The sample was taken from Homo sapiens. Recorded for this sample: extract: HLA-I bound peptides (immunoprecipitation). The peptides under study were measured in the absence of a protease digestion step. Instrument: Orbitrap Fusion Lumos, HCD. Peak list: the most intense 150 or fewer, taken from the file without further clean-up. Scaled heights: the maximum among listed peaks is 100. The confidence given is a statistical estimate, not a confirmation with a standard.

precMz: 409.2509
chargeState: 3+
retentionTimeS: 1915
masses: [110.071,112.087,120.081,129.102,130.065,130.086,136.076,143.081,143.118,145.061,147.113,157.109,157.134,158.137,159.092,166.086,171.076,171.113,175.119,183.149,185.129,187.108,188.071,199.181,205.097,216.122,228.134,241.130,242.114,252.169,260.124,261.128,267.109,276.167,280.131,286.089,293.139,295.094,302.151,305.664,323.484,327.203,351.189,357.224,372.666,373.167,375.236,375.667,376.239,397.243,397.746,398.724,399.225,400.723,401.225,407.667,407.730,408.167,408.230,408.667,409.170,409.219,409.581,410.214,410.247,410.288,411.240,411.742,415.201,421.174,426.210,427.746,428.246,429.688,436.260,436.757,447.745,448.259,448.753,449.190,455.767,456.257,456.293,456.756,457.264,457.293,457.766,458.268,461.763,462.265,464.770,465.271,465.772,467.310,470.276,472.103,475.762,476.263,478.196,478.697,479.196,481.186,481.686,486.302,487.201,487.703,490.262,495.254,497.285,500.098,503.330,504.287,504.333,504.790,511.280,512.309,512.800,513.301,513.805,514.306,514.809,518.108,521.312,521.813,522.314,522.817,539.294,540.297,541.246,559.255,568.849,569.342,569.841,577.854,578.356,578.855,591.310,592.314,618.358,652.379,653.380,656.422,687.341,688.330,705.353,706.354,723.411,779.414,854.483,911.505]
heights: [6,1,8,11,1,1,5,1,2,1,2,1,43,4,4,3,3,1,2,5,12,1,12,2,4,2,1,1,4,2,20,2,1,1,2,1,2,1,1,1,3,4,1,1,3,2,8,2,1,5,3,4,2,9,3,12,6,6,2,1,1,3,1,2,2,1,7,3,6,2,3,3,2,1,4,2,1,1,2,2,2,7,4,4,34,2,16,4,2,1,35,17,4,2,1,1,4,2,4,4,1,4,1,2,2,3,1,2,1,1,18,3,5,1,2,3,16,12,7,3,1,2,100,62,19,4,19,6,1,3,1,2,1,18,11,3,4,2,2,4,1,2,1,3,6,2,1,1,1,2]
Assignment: ALLGPRDTRVK (secure, 99%)
Mods: none | Formula: C53H96N18O15 | Bond coverage: 7 of 10 | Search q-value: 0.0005 | Residues whose order the peaks leave open: P5-R6, T8-V10
Ions assigned:
147.113  y1
503.330  y4
252.169  y4^2
618.358  y5
436.260  y7^2
464.770  y8^2
521.312  y9^2
577.854  y10^2
185.129  b2
723.411  b7
129.102  y1-H2O
130.086  y1-NH3
486.302  y4-NH3
854.483  y7-NH3
427.746  y7-NH3^2
911.505  y8-NH3
455.767  y8-H2O^2
456.257  y8-NH3^2
512.309  y9-H2O^2
512.800  y9-NH3^2
568.849  y10-H2O^2
569.342  y10-NH3^2
157.134  a2
143.118  int. LG-CO
171.113  int. LG
357.224  int. TRV
426.210  int. GPRD
112.087  immonium R-NH3
158.137  a2 13C
428.246  y7-NH3^2 13C
456.756  y8-NH3^2 13C
465.271  y8^2 13C
465.772  y8^2 13C2
504.333  y4 13C
513.301  y9-NH3^2 13C
513.805  y9-NH3^2 13C2
514.306  y9-NH3^2 13C3
521.813  y9^2 13C
522.314  y9^2 13C2
522.817  y9^2 13C3
569.841  y10-NH3^2 13C
578.356  y10^2 13C
578.855  y10^2 13C2